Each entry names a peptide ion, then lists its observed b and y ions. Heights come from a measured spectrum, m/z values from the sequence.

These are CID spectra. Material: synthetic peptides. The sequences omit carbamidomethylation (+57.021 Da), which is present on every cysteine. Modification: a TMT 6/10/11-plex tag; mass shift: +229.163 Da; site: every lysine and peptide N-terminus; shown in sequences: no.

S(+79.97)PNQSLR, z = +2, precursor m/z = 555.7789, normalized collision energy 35
175.119 90 y1
288.203 60 y2
357.698 20 y6++
375.235 110 y3
397.169 689 b1
494.221 80 b2
503.294 220 y4
608.264 70 b3
617.337 20 y5
714.389 999 y6
736.323 120 b4
823.355 20 b5
936.439 40 b6

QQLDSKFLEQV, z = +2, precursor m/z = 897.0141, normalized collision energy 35
358.229 70 b1
486.287 110 b2
579.848 150 b6++
597.832 20 y8++
599.371 70 b3
635.340 20 y5
653.382 280 b7++
709.924 380 b8++
714.398 699 b4
718.403 30 y10++
774.445 929 b9++
801.430 70 b5
838.475 999 b10++
992.598 40 y6
1079.630 509 y7
1158.688 60 b6
1194.657 110 y8
1305.757 30 b7
1307.741 60 y9
1418.841 40 b8
1435.799 50 y10
1547.883 50 b9

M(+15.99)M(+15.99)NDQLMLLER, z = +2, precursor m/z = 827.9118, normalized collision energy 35
304.162 10 y2
377.206 70 b1
417.246 30 y3
524.241 20 b2
530.330 60 y4
638.284 20 b3
639.813 10 y10++
661.370 50 y5
753.311 320 b4
774.454 999 y6
881.369 40 b5
902.513 799 y7
994.453 50 b6
1017.540 60 y8
1125.494 60 b7
1131.583 60 y9
1238.578 60 b8
1278.618 70 y10
1351.662 30 b9
1480.705 110 b10

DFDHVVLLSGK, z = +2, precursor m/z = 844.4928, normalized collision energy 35
345.197 100 b1
376.276 170 y1
433.297 170 y2
471.748 20 b6++
472.821 20 y7++
492.266 70 b2
520.329 390 y3
528.290 10 b7++
541.350 10 y8++
607.292 999 b3
633.413 320 y4
656.859 20 b10++
672.398 20 y10++
744.351 420 b4
746.497 380 y5
942.488 280 b6
944.634 170 y7
1055.572 230 b7
1081.693 679 y8
1168.656 160 b8
1196.720 40 y9
1255.688 30 b9
1312.710 60 b10
1343.788 60 y10

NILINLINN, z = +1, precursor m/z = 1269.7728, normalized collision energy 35
457.297 130 b2
570.381 210 b3
587.315 20 y5
683.465 340 b4
700.399 10 y6
797.508 360 b5
813.483 20 y7
910.592 699 b6
926.567 30 y8
1023.676 959 b7
1137.719 999 b8

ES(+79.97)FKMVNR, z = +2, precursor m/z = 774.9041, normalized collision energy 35
260.139 40 y4++
289.162 470 y2
359.213 759 b1
388.230 220 y3
438.768 60 y5++
512.302 360 y6++
515.772 370 b4++
519.271 589 y4
526.211 260 b2
581.293 240 b5++
595.801 360 y7++
630.827 250 b6++
673.280 440 b3
687.848 819 b7++
876.529 350 y5
1023.597 999 y6
1030.537 320 b4
1161.578 180 b5
1190.595 420 y7
1260.646 210 b6
1374.689 380 b7

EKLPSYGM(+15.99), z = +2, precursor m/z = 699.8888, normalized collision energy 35
223.075 20 y2
359.213 220 b1
386.138 50 y3
463.807 50 b4++
473.170 20 y4
507.323 390 b5++
570.223 490 y5
588.855 949 b6++
617.366 999 b7++
683.307 260 y6
716.471 190 b2
829.555 639 b3
1013.640 60 b5
1040.565 110 y7
1176.703 70 b6
1233.724 80 b7